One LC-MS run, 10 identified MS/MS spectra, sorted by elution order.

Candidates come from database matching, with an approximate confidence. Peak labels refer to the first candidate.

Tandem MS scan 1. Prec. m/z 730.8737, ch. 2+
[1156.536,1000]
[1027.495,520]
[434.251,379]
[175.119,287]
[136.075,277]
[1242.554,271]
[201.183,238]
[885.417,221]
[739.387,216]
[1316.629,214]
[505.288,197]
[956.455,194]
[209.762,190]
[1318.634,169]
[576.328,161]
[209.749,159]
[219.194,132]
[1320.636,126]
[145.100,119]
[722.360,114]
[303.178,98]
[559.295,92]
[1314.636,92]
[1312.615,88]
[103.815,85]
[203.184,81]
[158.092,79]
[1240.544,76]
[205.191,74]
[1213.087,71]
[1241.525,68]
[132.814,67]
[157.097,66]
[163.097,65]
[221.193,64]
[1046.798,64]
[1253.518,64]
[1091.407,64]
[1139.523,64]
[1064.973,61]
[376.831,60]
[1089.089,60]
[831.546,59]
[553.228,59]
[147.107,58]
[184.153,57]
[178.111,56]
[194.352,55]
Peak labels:
* 175.119 = y1
* 303.178 = y3
* 559.295 = y5
* 722.360 = y6
* 885.417 = y7
* 956.455 = y8
* 1027.495 = y9
* 434.251 = b1
* 505.288 = b2
* 576.328 = b3
* 739.387 = b4
* 158.092 = y1-17
* 136.075 = immonium Y
Interpretation: (+304.21)-EAAYYQQGAR (confidence 99%)

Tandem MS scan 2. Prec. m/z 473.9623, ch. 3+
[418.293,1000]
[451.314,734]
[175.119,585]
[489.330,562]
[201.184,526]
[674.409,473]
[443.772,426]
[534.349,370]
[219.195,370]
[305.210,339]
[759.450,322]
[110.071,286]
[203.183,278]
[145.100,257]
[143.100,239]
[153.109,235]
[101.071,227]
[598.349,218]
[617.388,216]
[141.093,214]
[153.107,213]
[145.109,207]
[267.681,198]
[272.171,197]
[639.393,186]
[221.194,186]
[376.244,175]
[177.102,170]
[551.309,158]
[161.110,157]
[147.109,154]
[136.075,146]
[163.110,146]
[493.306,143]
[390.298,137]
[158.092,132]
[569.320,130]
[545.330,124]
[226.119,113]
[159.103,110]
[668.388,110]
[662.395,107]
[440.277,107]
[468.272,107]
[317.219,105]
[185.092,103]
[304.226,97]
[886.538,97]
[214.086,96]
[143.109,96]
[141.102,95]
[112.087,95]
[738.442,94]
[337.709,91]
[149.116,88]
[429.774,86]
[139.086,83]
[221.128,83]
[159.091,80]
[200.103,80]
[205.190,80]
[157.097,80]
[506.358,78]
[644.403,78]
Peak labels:
* 175.119 = y1
* 662.395 = y5
* 759.450 = y6
* 886.538 = b5
* 443.772 = b5^2
* 493.306 = b6^2
* 158.092 = y1-17
* 545.330 = b2-17
* 644.403 = b3-17
* 101.071 = immonium Q
* 112.087 = immonium R-17
* 305.210 = whole tag
Interpretation: (+304.21)-RTVPQVFIR (confidence 98%)

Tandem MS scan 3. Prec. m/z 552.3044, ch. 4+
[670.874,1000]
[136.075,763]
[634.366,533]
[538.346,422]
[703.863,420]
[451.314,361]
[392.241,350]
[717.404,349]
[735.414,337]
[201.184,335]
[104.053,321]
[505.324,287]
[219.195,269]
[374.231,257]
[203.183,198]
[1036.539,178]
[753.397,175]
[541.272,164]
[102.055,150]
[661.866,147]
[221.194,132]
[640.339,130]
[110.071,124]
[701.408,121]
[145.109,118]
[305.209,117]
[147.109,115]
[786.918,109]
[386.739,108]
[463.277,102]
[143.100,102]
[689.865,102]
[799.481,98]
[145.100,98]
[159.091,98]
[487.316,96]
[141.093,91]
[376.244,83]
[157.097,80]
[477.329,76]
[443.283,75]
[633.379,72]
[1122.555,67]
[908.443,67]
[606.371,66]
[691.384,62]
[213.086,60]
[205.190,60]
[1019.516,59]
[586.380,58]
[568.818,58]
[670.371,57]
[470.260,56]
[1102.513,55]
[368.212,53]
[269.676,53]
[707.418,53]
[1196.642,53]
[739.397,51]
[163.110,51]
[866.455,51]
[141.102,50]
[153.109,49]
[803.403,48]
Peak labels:
* 451.314 = y1
* 538.346 = y2
* 269.676 = y2^2
* 701.408 = y3
* 670.874 = y9^2
* 786.918 = y11^2
* 392.241 = b1
* 505.324 = b2
* 634.366 = b3
* 735.414 = b4
* 866.455 = b5
* 703.863 = b10^2
* 753.397 = b11^2
* 661.866 = y9-18^2
* 487.316 = b2-18
* 717.404 = b4-18
* 477.329 = a2
* 606.371 = a3
* 707.418 = a4
* 541.272 = int(PSRAE)
* 640.339 = int(PSRAEV)
* 102.055 = immonium E
* 104.053 = immonium M
* 136.075 = immonium Y
* 305.209 = whole tag
Interpretation: (+304.21)-SLETMPSRAEVYSK(+304.21) (confidence 99%)

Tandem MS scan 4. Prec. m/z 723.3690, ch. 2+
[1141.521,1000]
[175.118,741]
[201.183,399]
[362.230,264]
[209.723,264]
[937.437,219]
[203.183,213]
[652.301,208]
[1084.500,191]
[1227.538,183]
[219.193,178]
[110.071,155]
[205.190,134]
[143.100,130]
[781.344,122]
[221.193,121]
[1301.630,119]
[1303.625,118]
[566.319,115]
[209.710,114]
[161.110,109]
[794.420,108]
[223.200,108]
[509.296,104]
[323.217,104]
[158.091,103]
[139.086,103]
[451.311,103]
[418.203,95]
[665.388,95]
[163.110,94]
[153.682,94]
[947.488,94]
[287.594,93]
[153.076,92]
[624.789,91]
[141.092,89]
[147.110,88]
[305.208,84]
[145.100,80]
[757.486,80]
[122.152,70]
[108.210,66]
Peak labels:
* 175.118 = y1
* 418.203 = y4
* 652.301 = y6
* 781.344 = y7
* 937.437 = y9
* 1084.500 = y10
* 362.230 = b1
* 509.296 = b2
* 566.319 = b3
* 665.388 = b4
* 794.420 = b5
* 158.091 = y1-17
Interpretation: (+304.21)-GFGVESFGADR (confidence 99%)

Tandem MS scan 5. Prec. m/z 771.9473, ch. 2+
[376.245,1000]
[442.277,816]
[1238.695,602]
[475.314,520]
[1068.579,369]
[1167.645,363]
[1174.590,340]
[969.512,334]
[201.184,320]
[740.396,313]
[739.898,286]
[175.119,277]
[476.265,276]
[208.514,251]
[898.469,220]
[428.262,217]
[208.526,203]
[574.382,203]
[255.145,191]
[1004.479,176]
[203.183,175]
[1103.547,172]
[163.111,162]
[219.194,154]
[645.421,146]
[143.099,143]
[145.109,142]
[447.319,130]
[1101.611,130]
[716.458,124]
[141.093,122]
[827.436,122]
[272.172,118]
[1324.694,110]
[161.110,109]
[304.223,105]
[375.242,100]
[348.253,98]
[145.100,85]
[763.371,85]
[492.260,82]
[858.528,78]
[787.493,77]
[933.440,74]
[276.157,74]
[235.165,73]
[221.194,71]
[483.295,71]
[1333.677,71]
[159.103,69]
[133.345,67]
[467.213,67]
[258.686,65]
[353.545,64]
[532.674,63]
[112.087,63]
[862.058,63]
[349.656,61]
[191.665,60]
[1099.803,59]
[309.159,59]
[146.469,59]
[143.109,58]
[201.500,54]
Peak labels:
* 175.119 = y1
* 272.172 = y2
* 442.277 = y4
* 827.436 = y9
* 898.469 = y10
* 969.512 = y11
* 1068.579 = y12
* 1167.645 = y13
* 376.245 = b1
* 475.314 = b2
* 574.382 = b3
* 645.421 = b4
* 716.458 = b5
* 787.493 = b6
* 858.528 = b7
* 1101.611 = b10
* 255.145 = y2-17
* 348.253 = a1
* 447.319 = a2
* 112.087 = immonium R-17
Interpretation: (+304.21)-AVVAAAAAGDVAPR (confidence 99%)

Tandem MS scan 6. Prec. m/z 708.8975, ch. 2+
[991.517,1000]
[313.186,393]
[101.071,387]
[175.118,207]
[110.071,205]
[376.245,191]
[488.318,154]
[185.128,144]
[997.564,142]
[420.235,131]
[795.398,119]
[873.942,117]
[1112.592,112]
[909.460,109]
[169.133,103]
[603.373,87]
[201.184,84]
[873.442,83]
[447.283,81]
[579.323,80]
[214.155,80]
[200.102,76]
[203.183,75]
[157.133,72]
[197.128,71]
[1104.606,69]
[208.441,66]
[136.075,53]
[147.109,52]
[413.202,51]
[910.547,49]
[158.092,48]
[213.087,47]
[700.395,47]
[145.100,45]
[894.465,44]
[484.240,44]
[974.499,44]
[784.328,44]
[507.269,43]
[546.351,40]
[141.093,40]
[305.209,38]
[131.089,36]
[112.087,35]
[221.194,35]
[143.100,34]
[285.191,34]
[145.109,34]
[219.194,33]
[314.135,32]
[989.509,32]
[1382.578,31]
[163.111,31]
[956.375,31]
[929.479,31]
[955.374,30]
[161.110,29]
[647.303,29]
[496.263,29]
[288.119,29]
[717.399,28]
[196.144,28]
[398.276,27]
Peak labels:
* 175.118 = y1
* 488.318 = y4
* 700.395 = y6
* 910.547 = y8
* 997.564 = y9
* 420.235 = b1
* 507.269 = b2
* 717.399 = b4
* 929.479 = b6
* 158.092 = y1-17
* 112.087 = immonium R-17
* 305.209 = whole tag
Interpretation: (+304.21)-DSPLPDSLLR (confidence 90%)

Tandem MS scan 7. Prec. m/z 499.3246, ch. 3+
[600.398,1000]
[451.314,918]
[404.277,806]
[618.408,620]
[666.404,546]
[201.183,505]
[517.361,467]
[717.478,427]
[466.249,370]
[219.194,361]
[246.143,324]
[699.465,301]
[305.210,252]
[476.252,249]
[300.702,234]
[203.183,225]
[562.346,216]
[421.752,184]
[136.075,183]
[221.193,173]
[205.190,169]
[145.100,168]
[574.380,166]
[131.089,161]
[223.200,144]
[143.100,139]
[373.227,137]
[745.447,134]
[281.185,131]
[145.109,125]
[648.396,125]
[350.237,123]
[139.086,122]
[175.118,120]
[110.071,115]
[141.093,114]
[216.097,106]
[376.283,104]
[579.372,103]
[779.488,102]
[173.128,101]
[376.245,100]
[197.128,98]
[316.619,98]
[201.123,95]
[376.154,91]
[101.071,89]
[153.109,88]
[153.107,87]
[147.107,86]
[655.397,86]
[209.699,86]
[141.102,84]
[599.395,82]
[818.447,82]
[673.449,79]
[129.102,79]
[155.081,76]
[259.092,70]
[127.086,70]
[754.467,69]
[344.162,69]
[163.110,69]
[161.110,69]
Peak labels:
* 451.314 = y1
* 579.372 = y2
* 666.404 = y3
* 779.488 = y4
* 404.277 = b1
* 517.361 = b2
* 618.408 = b3
* 717.478 = b4
* 562.346 = y2-17
* 648.396 = y3-18
* 600.398 = b3-18
* 699.465 = b4-18
* 376.283 = a1
* 173.128 = int(TV-28)
* 201.123 = int(TV)
* 216.097 = int(SQ)
* 101.071 = immonium Q
* 305.210 = whole tag
Interpretation: (+304.21)-VLTVISQK(+304.21) (confidence 99%)

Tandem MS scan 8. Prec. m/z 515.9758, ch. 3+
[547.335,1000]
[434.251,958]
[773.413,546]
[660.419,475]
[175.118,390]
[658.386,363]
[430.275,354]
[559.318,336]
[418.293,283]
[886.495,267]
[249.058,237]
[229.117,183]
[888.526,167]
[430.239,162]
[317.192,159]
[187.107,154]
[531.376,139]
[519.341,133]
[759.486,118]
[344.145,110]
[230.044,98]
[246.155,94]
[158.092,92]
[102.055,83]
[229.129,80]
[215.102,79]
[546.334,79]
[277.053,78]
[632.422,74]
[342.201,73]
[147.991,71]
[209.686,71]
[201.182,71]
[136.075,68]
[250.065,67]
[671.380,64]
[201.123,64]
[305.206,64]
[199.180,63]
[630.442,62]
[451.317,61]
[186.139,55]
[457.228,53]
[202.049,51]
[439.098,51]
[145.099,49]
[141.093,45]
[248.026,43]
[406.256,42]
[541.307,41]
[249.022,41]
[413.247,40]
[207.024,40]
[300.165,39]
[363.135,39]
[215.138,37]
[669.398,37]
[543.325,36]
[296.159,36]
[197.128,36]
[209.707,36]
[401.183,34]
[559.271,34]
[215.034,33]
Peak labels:
* 175.118 = y1
* 246.155 = y2
* 317.192 = y3
* 430.275 = y4
* 559.318 = y5
* 658.386 = y6
* 773.413 = y7
* 886.495 = y8
* 434.251 = b1
* 547.335 = b2
* 660.419 = b3
* 888.526 = b5
* 158.092 = y1-17
* 229.129 = y2-17
* 300.165 = y3-17
* 413.247 = y4-17
* 541.307 = y5-18
* 406.256 = a1
* 519.341 = a2
* 632.422 = a3
* 187.107 = int(DV-28)
* 201.123 = int(ID-28)
* 215.102 = int(DV)
* 229.117 = int(ID)
* 342.201 = int(IID)
* 344.145 = int(DVE)
* 457.228 = int(IDVE)
* 102.055 = immonium E
Interpretation: (+304.21)-EIIIDVELAAR (confidence 99%)

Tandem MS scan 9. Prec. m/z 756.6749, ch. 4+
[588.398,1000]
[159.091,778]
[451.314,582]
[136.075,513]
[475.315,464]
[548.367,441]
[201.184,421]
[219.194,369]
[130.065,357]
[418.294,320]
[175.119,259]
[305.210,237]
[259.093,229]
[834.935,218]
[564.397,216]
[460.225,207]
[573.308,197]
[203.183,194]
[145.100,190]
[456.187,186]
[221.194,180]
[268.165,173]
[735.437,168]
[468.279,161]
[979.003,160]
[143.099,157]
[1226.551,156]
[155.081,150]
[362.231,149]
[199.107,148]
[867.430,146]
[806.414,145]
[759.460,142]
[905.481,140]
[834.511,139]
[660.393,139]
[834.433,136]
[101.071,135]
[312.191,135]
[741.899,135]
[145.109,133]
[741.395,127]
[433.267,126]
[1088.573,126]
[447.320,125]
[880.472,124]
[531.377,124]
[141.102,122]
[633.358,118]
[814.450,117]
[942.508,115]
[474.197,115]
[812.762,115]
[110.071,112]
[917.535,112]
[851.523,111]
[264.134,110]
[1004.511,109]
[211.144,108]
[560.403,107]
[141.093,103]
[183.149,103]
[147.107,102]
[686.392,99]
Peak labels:
* 451.314 = y1
* 564.397 = y2
* 979.003 = y14^2
* 812.762 = y19^3
* 362.231 = b1
* 475.315 = b2
* 588.398 = b3
* 851.523 = b6-18
* 447.320 = a2
* 560.403 = a3
* 101.071 = immonium Q
* 305.210 = whole tag
Interpretation: (+304.21)-GLLPPSVVSSQQQIDRFMGDLK(+304.21) (confidence 90%)

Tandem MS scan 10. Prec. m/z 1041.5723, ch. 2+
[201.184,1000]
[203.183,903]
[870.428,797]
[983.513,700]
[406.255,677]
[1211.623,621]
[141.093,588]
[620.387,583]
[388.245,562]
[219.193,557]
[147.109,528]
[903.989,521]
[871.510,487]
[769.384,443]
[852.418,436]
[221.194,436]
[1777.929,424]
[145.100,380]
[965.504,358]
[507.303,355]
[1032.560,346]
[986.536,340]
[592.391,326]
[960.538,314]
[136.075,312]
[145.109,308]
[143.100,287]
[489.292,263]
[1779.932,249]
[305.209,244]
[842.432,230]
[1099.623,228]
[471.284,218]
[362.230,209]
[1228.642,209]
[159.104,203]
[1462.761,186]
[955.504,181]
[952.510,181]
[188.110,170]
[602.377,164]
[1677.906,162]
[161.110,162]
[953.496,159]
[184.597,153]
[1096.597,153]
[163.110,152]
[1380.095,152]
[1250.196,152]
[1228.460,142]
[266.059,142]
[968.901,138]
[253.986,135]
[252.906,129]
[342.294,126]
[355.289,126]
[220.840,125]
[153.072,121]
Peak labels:
* 871.510 = y5
* 986.536 = y6
* 1099.623 = y7
* 1462.761 = y10
* 406.255 = b1
* 507.303 = b2
* 620.387 = b3
* 769.384 = b4
* 870.428 = b5
* 983.513 = b6
* 1096.597 = b7
* 1211.623 = b8
* 903.989 = b10^2
* 960.538 = b11^2
* 489.292 = b2-18
* 602.377 = b3-18
* 852.418 = b5-18
* 965.504 = b6-18
* 592.391 = a3
* 842.432 = a5
* 1032.560 = prec-18^2
* 136.075 = immonium Y
* 305.209 = whole tag
Interpretation: (+304.21)-TTLC(+45.99)TIIDK(+304.21)YIGS (confidence 99%)

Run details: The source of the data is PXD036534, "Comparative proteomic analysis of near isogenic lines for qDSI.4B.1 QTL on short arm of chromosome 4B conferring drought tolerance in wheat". The sample was prepared from Triticum aestivum. Flag leaf protein extracted in SDS buffer, chloroform/methanol precipitated, trypsin digested, reduced/alkylated (TCEP/MMTS), iTRAQ 8-plex labelled and pooled; high-pH C18 fractionation into 12 fractions; nanoLC C18 on Q Exactive HF, data-dependent MS/MS. Experimental condition: strain: near-isogenic line pair qDSI.4B.1-8; material: flag leaf; time: 7 days after anthesis; fraction: 8. The digest was prepared with trypsin. Instrument | Q Exactive HF.